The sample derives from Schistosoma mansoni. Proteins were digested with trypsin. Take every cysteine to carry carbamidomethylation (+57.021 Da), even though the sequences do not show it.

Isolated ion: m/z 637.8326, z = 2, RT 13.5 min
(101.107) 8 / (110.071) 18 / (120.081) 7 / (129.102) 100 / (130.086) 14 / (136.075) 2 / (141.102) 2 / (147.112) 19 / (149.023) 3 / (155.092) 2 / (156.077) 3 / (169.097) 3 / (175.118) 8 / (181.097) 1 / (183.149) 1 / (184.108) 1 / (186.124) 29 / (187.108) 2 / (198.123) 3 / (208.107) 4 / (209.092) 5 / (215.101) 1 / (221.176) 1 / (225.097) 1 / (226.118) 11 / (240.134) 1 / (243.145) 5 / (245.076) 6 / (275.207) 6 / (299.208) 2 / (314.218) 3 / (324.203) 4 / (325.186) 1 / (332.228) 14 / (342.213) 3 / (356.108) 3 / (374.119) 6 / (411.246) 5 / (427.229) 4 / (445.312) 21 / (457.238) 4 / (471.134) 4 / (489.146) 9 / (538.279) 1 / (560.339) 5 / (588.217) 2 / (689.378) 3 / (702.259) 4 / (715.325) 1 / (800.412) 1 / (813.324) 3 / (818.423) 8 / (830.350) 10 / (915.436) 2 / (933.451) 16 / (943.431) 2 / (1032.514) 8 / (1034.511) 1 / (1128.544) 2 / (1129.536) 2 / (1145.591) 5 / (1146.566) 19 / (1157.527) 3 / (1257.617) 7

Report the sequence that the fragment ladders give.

A precursor at m/z 637.8326 with charge 2+ means a neutral mass of 1273.651 Da.

Reading from the C-terminal end, the y series starts at water plus a proton (19.018):
y1 147.112: +128.094 = K
y2 275.207: +128.095 = K
y3 332.228: +57.021 = G
y4 445.312: +113.084 = L/I
y5 560.339: +115.027 = D
y6 689.378: +129.039 = E
y7 818.423: +129.045 = E
y8 933.451: +115.028 = D
y9 1032.514: +99.063 = V
y10 1146.566: +114.052 = N
Final y -> MH+: 128.09 = K

b series, N-terminal residue first, counted from a proton (1.007):
b2 243.145: +242.138 = a gap consistent with E + L/I, or K + N
b3 342.213: +99.068 = V
b4 457.238: +115.025 = D
b6 715.325: +258.087 = maybe E + E
b7 830.350: +115.025 = D
b8 943.431: +113.081 = L/I
b10 1128.544: +185.113 = a gap consistent with G + K
Final b -> MH+ less water: 128.10 = K

With a calculated mass of 1273.651 Da, KNVDEEDIGKK is the matched peptide. The mass differences alone cannot distinguish L from I.

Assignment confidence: confident
Identified fragments:
129.102,y1-H2O+
186.124,internal GK
445.312,y4+
147.112,y1+
1146.566,y10+
933.451,y8+
130.086,y1-NH3+
332.228,y3+
226.118,b2-NH3+
830.350,b7+
489.146,internal DEED
1032.514,y9+
818.423,y7+
101.107,a1+
275.207,y2+
245.076,internal DE
374.119,internal DEE
243.145,b2+
560.339,y5+
457.238,b4+
324.203,b3-H2O+
813.324,b7-NH3+
342.213,b3+
689.378,y6+
314.218,a3+
356.108,internal DEE-H2O
1129.536,y10-NH3+
1128.544,b10+
187.108,internal VD-CO
299.208,internal IGK
915.436,y8-H2O+
943.431,b8+
800.412,y7-H2O+
325.186,b3-NH3+
215.101,internal VD
715.325,b6+